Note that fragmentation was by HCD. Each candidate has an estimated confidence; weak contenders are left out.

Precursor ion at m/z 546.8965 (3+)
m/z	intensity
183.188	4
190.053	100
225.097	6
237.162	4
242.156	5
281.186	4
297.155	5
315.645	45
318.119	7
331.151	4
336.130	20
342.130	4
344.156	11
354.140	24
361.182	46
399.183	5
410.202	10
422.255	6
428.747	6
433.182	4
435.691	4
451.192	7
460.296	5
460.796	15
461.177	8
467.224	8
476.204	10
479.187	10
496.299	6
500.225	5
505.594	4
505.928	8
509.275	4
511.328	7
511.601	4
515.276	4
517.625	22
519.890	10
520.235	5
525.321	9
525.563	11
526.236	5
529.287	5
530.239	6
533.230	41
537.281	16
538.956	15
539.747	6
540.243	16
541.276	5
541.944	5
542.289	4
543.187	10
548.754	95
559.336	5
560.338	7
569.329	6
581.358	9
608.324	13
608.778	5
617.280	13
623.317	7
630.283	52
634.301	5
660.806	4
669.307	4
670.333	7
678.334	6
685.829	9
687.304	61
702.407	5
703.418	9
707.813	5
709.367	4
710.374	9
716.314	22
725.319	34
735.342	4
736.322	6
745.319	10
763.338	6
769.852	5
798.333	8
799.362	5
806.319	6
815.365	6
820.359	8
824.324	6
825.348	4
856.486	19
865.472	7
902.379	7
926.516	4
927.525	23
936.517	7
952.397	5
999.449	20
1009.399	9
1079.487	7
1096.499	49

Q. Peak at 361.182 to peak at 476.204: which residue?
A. It works out to 115.022, which fits aspartate (D) (residue mass 115.027).

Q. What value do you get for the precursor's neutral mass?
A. 1637.668 Da, found by subtracting 1.00728 from the m/z and multiplying the difference by 3.

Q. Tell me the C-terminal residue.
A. R = arginine.

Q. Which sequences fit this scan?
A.
1) (+42.01)-M(+15.99)ESHPPSQGPGDGER 0.99

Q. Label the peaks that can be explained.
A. b1 190.053, y11 2+ 548.754, y7 687.304, y6 630.283, y11 1096.499, y3 361.182, y6 2+ 315.645, y5 533.230, y14 2+ 725.319, ESH internal 354.140, y14-H2O 2+ 716.314, ESH-H2O internal 336.130, y10 999.449, y11-NH3 2+ 540.243, y12 2+ 617.280, y7 2+ 344.156, prec-CH4SO 3+ 525.563, b4 543.187, y4 476.204, PPSQ internal 410.202, b4-CH4SO 479.187, b9 1009.399, PPSQG internal 467.224, y8-NH3 798.333, ESHP internal 451.192, SH internal 225.097, b7-H2O 806.319, b7 824.324, y8 815.365, y11-H2O 2+ 539.747, y10 2+ 500.225, y8-H2O 2+ 399.183, y13 2+ 660.806, b3-CH4SO 342.130

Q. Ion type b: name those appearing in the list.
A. b1, b4, b7 and b9.

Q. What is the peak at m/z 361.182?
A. Peak at m/z 361.182, assigned y3: the last 3 residues (GER), charge 1+.

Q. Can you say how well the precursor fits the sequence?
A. Error in ppm: -3.9 (calculated m/z 546.8986).

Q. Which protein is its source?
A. Pre-mRNA-processing factor 40 homolog A (PRPF40A, O75400), residues 17 to 31.